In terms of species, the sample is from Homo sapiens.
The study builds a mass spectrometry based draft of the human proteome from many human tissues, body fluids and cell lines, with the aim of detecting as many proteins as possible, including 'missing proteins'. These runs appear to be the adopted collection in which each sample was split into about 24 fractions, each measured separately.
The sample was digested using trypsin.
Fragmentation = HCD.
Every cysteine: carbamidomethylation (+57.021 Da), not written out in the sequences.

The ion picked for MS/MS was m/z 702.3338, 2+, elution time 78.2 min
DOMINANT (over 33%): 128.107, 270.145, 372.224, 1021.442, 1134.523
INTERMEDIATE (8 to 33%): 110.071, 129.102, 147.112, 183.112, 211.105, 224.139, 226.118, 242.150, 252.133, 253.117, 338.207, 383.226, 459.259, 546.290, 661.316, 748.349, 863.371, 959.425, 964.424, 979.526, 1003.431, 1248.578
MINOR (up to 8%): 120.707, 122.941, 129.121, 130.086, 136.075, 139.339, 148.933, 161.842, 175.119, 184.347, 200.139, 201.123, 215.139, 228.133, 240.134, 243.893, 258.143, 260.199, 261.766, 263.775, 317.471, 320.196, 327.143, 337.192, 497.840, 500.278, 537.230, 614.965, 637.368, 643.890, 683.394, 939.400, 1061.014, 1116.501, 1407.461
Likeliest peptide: (+42.01)-LNLGTDSDSSPQK
Chance of being right: 99%
Modifications: acetylation on the N-terminus; Chemical formula: C57H94N16O25; Mass error: -3.2 ppm; Share of listed intensity explained: 74%; Protein's organism: Homo sapiens
Peak identities:
a1	128.107
y1-18	129.102
y1-17	130.086
y1	147.112
NL-28 internal	200.139
PQ internal	226.118
NL internal	228.133
a2	242.150
b2-18	252.133
b2-17	253.117
y2-17	258.143
b2	270.145
y3	372.224
b3	383.226
y4	459.259
y5	546.290
y6	661.316
y7	748.349
y8	863.371
y9	964.424
y10-18	1003.431
y10	1021.442
y11-18	1116.501
y11	1134.523
y12	1248.578